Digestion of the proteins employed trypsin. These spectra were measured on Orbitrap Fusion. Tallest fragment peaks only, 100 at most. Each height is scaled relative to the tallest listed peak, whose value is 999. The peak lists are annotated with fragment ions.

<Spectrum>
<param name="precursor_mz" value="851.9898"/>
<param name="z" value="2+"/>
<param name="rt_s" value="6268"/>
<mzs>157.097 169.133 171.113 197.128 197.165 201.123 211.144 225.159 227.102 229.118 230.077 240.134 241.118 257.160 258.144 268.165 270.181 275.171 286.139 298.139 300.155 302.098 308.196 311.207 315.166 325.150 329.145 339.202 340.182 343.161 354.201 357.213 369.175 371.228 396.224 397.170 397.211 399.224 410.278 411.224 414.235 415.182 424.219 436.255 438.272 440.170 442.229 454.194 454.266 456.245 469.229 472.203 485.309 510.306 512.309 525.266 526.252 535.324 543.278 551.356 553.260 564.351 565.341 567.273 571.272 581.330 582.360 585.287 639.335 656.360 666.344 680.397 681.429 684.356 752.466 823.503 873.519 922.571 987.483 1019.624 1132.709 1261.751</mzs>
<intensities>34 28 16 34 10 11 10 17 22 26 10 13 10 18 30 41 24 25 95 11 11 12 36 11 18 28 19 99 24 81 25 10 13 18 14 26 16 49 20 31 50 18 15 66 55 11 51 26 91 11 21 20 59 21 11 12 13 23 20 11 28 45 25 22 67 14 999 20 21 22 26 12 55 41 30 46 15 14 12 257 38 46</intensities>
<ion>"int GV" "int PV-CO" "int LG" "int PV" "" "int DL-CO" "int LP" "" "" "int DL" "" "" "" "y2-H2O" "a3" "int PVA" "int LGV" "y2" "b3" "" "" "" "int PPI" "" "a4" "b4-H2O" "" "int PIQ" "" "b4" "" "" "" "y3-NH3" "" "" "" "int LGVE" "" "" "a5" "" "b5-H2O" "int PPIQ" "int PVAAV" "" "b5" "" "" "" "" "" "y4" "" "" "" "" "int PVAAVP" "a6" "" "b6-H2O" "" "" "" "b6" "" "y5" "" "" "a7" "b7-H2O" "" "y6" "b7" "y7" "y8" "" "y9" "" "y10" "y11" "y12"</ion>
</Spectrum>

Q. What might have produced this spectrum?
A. GDLGVELPVAAVPPIQK - confident

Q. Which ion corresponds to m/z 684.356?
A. Ion: b7. m/z: 684.356. Corresponds to the first 7 residues (GDLGVEL), charge 1+.

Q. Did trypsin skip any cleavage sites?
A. No missed sites.